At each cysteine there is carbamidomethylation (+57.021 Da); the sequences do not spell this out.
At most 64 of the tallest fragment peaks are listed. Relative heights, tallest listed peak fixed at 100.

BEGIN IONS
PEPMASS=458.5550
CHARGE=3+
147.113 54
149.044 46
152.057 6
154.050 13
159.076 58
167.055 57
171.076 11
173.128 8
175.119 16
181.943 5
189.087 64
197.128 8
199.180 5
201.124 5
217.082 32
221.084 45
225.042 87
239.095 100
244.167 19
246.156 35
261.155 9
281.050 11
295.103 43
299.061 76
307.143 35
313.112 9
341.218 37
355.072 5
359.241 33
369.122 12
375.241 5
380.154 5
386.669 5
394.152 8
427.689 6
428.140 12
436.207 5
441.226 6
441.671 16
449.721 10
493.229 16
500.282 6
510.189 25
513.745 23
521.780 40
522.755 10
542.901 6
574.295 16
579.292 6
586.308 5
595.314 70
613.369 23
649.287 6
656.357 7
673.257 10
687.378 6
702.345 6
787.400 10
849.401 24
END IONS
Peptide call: SEIEQMHLVCK
Match confidence: 95%
Modifications: only the fixed ones; Calculated monoisotopic mass: 1372.6479 Da; Explained intensity: 19%; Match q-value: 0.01; Protein's organism: Caenorhabditis elegans; Residues the ladder does not order: S1-E2, E4-Q5, H7-V9
Explained peaks: 147.113 -> y_1, 307.143 -> y_2, 656.357 -> y_5, 787.400 -> y_6, 522.755 -> y_8^2, 579.292 -> y_9^2, 217.082 -> b_2, 449.721 -> y_7-NH3^2, 513.745 -> y_8-H2O^2, 189.087 -> a_2

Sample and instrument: The analysed material came from Caenorhabditis elegans. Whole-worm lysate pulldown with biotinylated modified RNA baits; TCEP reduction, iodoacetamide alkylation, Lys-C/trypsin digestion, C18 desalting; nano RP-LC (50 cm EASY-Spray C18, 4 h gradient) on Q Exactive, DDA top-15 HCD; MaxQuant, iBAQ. The sample: material: whole worm lysate, RNA bait pulldown; time: gravid adult; medium: NGM plates with E. coli HB101. For digestion, trypsin was used. The instrument in this experiment was Q Exactive. The software merged each recognised isotope cluster into one peak at charge 1.